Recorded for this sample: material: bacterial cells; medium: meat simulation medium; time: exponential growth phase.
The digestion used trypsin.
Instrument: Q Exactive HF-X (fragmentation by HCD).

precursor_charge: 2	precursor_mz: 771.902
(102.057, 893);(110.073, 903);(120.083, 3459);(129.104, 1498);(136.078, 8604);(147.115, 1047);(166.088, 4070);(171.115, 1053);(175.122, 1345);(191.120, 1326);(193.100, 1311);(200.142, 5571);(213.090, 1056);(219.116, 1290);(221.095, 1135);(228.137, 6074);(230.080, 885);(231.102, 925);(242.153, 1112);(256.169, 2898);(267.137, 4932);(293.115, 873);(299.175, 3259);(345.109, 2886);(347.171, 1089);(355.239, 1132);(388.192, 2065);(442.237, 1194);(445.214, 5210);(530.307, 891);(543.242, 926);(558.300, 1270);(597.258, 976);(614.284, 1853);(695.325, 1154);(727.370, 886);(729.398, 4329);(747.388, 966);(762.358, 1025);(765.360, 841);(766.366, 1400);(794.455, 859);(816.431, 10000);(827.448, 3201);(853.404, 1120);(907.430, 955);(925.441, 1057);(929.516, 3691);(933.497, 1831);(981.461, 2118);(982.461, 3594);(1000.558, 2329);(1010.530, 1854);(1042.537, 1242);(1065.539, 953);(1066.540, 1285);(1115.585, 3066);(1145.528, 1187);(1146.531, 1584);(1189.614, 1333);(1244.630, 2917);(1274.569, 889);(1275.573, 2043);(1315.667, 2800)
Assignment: NLAEDAISPEQVTR, 0.99
Modified residues: none | Molecular formula: C64H107N19O25 | Monoisotopic mass: 1541.7686 Da | Intensity explained: 38% | Cleavages seen: 8 of 13 | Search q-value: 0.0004 | Termini: one end was not made by the enzyme
Fragment assignments: 175.122: y1, 729.398: y6, 816.431: y7, 929.516: y8, 1000.558: y9, 1115.585: y10, 558.300: y10++, 1244.630: y11, 1315.667: y12, 228.137: b2, 299.175: b3, 543.242: b5, 614.284: b6, 727.370: b7, 597.258: b6-NH3, 200.142: a2, 102.057: imm. E